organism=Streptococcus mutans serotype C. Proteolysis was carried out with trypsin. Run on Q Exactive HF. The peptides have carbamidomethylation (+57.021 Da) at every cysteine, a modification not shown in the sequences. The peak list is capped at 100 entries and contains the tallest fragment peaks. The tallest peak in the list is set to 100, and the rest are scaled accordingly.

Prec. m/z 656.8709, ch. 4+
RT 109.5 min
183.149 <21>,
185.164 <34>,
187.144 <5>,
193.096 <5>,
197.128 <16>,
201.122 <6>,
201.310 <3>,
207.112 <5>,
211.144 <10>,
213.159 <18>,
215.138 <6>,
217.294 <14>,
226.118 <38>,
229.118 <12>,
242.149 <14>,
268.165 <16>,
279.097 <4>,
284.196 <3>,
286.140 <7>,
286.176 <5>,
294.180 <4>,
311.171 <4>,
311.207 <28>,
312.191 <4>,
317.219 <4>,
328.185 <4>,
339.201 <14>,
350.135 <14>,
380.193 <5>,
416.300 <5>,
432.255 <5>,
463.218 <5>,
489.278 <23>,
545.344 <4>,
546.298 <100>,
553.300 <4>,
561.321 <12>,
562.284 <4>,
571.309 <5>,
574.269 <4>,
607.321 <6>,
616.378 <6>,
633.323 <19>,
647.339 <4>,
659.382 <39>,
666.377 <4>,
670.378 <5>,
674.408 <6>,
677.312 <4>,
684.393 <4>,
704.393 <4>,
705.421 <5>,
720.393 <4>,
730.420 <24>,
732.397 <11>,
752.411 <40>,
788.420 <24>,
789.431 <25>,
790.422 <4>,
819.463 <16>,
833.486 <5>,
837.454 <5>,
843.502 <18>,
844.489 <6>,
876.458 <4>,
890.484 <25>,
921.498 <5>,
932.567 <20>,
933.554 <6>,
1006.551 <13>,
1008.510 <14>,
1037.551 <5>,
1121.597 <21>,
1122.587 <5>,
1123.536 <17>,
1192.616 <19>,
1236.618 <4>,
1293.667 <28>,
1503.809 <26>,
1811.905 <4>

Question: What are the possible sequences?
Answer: LTAIVEGVPAGLPLTADYINAELKR
How sure: very high

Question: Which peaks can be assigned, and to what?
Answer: y13++ at 752.411; int. PAG at 226.118; y11 at 1293.667; y13 at 1503.809; y6 at 730.420; y9 at 1121.597; y10 at 1192.616; y7 at 843.502; b3-H2O at 268.165; b2-H2O at 197.128; int. ADY at 350.135; int. AGL at 242.149; int. PAGL at 339.201; y8 at 1006.551; int. VEG at 286.140; y5 at 616.378; b2 at 215.138; b10-H2O at 933.554; b3 at 286.176; y3 at 416.300; a2 at 187.144; int. ADYI at 463.218; y15++ at 837.454; y17++ at 921.498; b7 at 684.393; int. PLT at 312.191; y11++ at 647.339; b7-H2O at 666.377; y4 at 545.344; int. PLT-H2O at 294.180; int. AIV at 284.196

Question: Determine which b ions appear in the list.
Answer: b2, b3 and b7.

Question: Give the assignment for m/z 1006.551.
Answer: That's y8 at m/z 1006.551, in other words the last 8 residues (YINAELKR), charge 1+.

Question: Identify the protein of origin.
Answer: Chorismate synthase (aroC, A0AAX1K596), residues 14 to 38.